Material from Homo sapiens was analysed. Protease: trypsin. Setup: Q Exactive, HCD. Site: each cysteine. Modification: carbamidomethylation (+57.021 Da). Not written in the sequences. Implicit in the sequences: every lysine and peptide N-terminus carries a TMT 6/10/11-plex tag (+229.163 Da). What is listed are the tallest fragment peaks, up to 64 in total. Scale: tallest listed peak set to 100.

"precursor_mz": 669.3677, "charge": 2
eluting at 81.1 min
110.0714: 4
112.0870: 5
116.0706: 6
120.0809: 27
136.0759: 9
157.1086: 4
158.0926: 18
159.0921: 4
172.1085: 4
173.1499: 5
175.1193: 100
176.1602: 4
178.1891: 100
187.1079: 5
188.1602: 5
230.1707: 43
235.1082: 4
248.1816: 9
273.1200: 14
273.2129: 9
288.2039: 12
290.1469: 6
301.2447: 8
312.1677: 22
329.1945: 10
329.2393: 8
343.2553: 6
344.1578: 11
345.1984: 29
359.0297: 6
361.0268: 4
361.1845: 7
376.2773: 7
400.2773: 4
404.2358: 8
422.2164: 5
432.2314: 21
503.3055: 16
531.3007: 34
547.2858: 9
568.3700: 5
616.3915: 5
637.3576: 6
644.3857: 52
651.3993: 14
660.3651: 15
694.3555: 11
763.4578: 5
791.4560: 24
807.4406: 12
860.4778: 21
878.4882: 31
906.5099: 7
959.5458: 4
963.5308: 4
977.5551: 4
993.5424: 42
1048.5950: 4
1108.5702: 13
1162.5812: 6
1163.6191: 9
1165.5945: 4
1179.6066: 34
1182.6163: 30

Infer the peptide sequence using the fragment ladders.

For precursor m/z 669.3677 and charge 2+: neutral mass 1336.721 Da.

y series read C-terminus first; origin at water plus a proton (19.018):
y1 175.1193: +156.1015 = R
y2 290.1469: +115.0276 = D
y3 361.1845: +71.0376 = A
y5 547.2858: +186.1013 = possibly S + V (order not shown)
y6 694.3555: +147.0697 = F
y7 807.4406: +113.0851 = L/I
y8 906.5099: +99.0693 = V
y9 993.5424: +87.0325 = S
Difference between MH+ and the last y ion: 344.19 = D with the terminal +229.16

The b series goes from the N-terminus, and its starting value is a proton (1.007):
b1 345.1984: +344.1911 = D with the terminal +229.16
b2 432.2314: +87.0330 = S
b3 531.3007: +99.0693 = V
b4 644.3857: +113.0850 = L/I
b5 791.4560: +147.0703 = F
b6 878.4882: +87.0322 = S
b7 977.5551: +99.0669 = V
b8 1048.5950: +71.0399 = A
b9 1163.6191: +115.0241 = D
Subtract the last b ion from the whole peptide (MH+, less water): 156.10 = R

We match the spectrum to DSVLFSVADR, calculated mass 1336.719 Da. The masses do not tell L from I, so that choice is not read from the ladders.

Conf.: secure
Annotation: 112.0870 imm(R-NH3), 120.0809 imm(F), 157.1086 y1-H2O, 158.0926 y1-NH3, 175.1193 y1, 187.1079 int SV, 230.1707 cleaved tag, 235.1082 int FS, 273.1200 y2-NH3, 290.1469 y2, 344.1578 y3-NH3, 345.1984 b1, 361.1845 y3, 404.2358 a2, 432.2314 b2, 503.3055 a3, 531.3007 b3, 547.2858 y5, 616.3915 a4, 644.3857 b4, 660.3651 precursor-H2O++, 694.3555 y6, 763.4578 a5, 791.4560 b5, 807.4406 y7, 860.4778 b6-H2O, 878.4882 b6, 906.5099 y8, 959.5458 b7-H2O, 977.5551 b7, 993.5424 y9, 1048.5950 b8, 1163.6191 b9